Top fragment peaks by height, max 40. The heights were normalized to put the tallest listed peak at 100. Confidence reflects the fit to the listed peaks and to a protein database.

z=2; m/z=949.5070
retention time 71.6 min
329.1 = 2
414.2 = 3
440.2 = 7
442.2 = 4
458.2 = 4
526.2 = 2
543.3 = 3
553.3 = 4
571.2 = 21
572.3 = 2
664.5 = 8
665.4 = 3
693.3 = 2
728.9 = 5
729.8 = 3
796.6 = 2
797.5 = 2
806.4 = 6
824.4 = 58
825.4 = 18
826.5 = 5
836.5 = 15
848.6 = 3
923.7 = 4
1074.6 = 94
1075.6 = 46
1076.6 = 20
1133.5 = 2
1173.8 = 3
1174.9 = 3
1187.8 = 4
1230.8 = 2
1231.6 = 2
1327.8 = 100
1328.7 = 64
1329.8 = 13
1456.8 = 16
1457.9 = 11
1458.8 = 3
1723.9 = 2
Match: GEAAIEPGVPESFNVLIR (confidence 90%)
Theoretical neutral mass: 1896.9945 Da | Explained intensity: 83% | Bonds covered: 8 of 17 | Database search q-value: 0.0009 | Observed mass: 1896.999 Da | Order not shown by the fragments: G1-A4, P10-E11, S12-I17
Fragment annotation: [(848.6, "y7"), (1074.6, "y9"), (1173.8, "y10"), (1230.8, "y11"), (1327.8, "y12"), (664.5, "y12++"), (1456.8, "y13"), (728.9, "y13++"), (329.1, "b4"), (442.2, "b5"), (571.2, "b6"), (824.4, "b9"), (1723.9, "b17"), (553.3, "b6-H2O"), (806.4, "b9-H2O"), (414.2, "a5"), (543.3, "a6"), (572.3, "b6 iso1"), (825.4, "b9 iso1"), (1075.6, "y9 iso1"), (1328.7, "y12 iso1"), (1457.9, "y13 iso1")]

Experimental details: The sample is from Granulicella sp. Sample details: strain: WH15; genome: CP042596; material: cells (cytosolic protein extract); time: day 4 of growth; medium: PSYL5 medium. Peptides were produced with trypsin as the protease. MS2 spectra: CID, acquired on LTQ Orbitrap Velos. Fragment m/z values are accurate only to about 0.5.